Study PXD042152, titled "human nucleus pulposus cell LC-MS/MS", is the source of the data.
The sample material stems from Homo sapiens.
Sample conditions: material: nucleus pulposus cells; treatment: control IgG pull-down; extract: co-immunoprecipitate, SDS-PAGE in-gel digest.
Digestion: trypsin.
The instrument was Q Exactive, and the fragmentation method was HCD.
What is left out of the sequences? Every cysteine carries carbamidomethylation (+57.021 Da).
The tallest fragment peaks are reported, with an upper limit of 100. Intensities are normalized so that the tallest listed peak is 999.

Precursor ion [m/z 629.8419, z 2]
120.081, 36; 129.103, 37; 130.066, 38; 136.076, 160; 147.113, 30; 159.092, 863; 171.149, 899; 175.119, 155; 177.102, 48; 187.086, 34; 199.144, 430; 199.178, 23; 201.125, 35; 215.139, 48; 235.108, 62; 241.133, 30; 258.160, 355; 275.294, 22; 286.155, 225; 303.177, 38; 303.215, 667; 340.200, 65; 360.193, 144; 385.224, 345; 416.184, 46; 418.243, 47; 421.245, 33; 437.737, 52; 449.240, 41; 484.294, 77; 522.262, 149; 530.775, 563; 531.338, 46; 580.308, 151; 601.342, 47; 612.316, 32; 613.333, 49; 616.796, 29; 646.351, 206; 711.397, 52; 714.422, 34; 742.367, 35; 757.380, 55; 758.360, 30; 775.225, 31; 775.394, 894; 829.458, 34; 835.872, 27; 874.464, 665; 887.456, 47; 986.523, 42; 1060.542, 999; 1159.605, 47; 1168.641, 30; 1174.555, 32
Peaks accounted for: 175.119 y1 +R, 303.215 y2 +K, 418.243 y3 +D, 646.351 y5 +DL, 775.394 y6 +E, 874.464 y7 +V, 437.737 y7^2, 1060.542 y8 +W, 530.775 y8^2, 1159.605 y9 +V, 580.308 y9^2, 199.144 b2 +VV, 385.224 b3 +W, 484.294 b4 +V, 613.333 b5 +E, 757.380 y6-H2O, 758.360 y6-NH3, 522.262 y8-NH3^2, 171.149 a2, 258.160 int(VW-CO), 286.155 int(VW), 159.092 imm W
Match: VVWVEDLDKR (prob. 0.99)
Modified residues: none; Molecular formula: C57H91N15O17; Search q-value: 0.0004; Source protein: ATP-dependent RNA helicase DDX3Y (DDX3Y, O15523); Species: Homo sapiens; Order not shown by the fragments: D6-L7
Further peaks fit a co-eluting peptide: VRPCVVYGGADIGQQIR/3 at m/z 630.00, with 601.342 y5, 711.397 b6, 714.422 y6, 829.458 y7